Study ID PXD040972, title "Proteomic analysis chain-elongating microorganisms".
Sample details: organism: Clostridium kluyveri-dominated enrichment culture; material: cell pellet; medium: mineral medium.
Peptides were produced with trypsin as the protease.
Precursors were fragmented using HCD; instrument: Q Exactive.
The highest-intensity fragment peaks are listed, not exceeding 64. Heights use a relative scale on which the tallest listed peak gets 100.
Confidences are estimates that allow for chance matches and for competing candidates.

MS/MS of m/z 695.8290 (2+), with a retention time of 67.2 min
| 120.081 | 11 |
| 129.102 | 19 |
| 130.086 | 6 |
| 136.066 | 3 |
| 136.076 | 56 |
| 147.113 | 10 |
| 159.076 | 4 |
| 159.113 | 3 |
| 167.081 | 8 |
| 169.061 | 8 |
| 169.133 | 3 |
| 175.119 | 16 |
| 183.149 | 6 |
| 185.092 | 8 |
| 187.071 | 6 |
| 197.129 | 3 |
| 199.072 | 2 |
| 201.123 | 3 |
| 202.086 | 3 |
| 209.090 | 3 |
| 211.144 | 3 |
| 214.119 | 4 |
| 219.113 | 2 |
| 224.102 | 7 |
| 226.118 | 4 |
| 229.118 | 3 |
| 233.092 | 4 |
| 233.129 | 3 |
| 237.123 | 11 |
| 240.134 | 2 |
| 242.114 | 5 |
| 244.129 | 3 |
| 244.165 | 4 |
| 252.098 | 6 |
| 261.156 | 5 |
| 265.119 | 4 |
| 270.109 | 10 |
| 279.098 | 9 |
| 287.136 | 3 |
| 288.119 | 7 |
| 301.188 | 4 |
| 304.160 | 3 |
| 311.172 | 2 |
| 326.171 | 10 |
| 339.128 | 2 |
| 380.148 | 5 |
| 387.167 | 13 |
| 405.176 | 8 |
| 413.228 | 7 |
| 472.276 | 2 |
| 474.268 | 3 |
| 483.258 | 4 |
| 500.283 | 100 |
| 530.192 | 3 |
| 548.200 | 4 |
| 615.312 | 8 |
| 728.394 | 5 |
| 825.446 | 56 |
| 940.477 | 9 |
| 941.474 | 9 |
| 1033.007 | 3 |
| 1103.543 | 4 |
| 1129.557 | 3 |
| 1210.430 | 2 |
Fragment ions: 175.119 [y1 +R] | 304.160 [y2 +E] | 500.283 [y4 +PV] | 615.312 [y5 +D] | 728.394 [y6 +L] | 825.446 [y7 +P] | 413.228 [y7++] | 940.477 [y8 +D] | 1103.543 [y9 +Y] | 187.071 [b2 +EG] | 288.119 [b3 +T] | 287.136 [y2-NH3] | 483.258 [y4-NH3] | 169.061 [b2-H2O] | 270.109 [b3-H2O] | 548.200 [b5-H2O] | 159.076 [a2] | 169.133 [internal PV-CO] | 183.149 [internal PL-CO] | 197.129 [internal PV] | 201.123 [internal LD-CO] | 211.144 [internal PL] | 229.118 [internal LD] | 237.123 [internal TY-CO] | 265.119 [internal TY] | 279.098 [internal YD] | 326.171 [internal DPL] | 380.148 [internal TYD] | 136.076 [imm Y] | 941.474 [y8 13C]
Peptide: EGTYDPLDPVER
Certainty: 99%
Molecular formula: C60H91N15O23
Calculated monoisotopic mass: 1389.6412 Da
Cleavages seen: 9 of 11